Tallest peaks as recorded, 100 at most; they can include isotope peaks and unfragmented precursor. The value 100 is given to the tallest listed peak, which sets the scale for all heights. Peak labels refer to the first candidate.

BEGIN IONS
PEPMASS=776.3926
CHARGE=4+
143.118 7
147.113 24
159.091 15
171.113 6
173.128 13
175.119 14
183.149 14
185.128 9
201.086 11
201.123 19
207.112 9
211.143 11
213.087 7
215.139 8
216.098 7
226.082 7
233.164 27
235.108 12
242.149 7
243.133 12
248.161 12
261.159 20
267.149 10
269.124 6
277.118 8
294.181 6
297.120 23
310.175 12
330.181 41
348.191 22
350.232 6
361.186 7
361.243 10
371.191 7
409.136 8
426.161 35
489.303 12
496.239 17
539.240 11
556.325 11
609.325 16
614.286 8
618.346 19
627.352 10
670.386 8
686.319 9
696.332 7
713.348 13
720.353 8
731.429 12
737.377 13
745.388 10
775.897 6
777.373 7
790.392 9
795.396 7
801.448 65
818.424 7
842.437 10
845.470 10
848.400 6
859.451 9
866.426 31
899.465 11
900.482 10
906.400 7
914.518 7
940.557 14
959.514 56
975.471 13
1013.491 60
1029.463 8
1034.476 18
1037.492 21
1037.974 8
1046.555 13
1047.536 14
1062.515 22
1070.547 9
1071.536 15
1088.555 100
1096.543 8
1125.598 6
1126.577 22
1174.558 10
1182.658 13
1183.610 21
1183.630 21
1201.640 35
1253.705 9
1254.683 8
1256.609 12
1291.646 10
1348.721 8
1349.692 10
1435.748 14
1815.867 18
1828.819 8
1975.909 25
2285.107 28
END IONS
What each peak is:
- 175.12: y1+ +R
- 614.29: y5+
- 713.35: y6+ +V
- 975.47: y8+ +YV
- 1062.52: y9+ +S
- 1256.61: y10+ +H[Carbamidomethyl]
- 1828.82: y15+
- 1975.91: y16+ +F
- 1037.97: y17++ +V
- 2285.11: y19+ +PI
- 795.40: y20+++ +V
- 261.16: b2+ +IF
- 818.42: b8+
- 696.33: y6-NH3+
- 906.40: y15-NH3++
- 1029.46: y17-NH3++
- 1183.61: y20-H2O++
- 1291.65: y22-NH3++
- 233.16: a2+
Putative IDs:
1. IFVGSSQVPIVFENTDLH[Carbamidomethyl]SYVVMNHGR [35%]
Neutral mass: 3101.541 Da

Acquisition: The sample is from Homo sapiens. The sample: material: kidney glomeruli (laser-microdissected, FFPE biopsy); clinical group: membranous nephropathy. Protein digestion was performed with trypsin. Spectrometer: Q Exactive.